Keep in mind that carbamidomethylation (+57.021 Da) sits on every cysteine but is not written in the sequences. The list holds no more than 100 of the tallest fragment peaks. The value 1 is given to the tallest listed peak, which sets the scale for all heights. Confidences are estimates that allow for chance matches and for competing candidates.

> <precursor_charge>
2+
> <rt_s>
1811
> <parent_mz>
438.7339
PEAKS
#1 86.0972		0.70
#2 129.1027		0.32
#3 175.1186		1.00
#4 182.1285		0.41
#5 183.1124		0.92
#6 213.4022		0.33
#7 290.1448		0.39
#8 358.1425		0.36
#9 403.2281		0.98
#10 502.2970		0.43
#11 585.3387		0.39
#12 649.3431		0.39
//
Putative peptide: QVM(ox)VIDR - 99%
PTMs: oxidation on M3; Calculated mass: 875.4535 Da; Intensity explained: 58%; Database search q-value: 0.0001; Precursor neutral mass: 875.453 Da; Order not shown by the fragments: Q1-M3
What each peak is: [(86.0972, "immonium L/I"), (175.1186, "y(1)"), (290.1448, "y(2)"), (358.1425, "b(3)-NH3"), (403.2281, "y(3)"), (502.2970, "y(4)")]

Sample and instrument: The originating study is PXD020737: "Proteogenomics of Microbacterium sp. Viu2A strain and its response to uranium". This sample is of Microbacterium sp. origin. Conditions of this sample: strain: Viu2A. Enzyme: trypsin. The measurements were made on Q Exactive HF.